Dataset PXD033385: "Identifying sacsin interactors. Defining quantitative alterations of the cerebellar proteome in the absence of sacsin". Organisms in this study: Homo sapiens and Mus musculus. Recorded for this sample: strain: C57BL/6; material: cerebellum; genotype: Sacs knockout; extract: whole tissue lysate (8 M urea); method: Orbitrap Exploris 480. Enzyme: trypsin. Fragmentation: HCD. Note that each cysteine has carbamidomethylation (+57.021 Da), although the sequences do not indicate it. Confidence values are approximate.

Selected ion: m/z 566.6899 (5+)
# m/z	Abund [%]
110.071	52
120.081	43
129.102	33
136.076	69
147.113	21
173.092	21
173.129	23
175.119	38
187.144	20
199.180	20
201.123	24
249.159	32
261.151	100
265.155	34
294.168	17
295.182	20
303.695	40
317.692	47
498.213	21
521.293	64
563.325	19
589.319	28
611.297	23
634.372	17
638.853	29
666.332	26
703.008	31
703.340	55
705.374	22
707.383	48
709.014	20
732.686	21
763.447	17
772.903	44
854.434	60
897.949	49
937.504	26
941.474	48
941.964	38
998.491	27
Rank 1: RHLNLAENSSYMHVYRELEQAIR
Certainty: 99%
Mods: none
Elemental formula: C122H193N39O37S
Mass error: -0.3 ppm
Intensity explained: 56%
Protein: Protein kinase C and casein kinase substrate in neurons protein 1 (Pacsin1, Q61644)
Position in protein: 251-273
Measured neutral mass: 2828.413 Da
Labelled peaks:
261.151,b4^2
136.076,Y immonium
521.293,b4
854.434,y13^2
110.071,H immonium
897.949,y14^2
941.474,y15^2
707.383,y11^2
317.692,b5^2
772.903,y12^2
175.119,y1
638.853,y10^2
589.319,y9^2
998.491,y16^2
732.686,y18^3
709.014,y17^3
634.372,b5
294.168,b2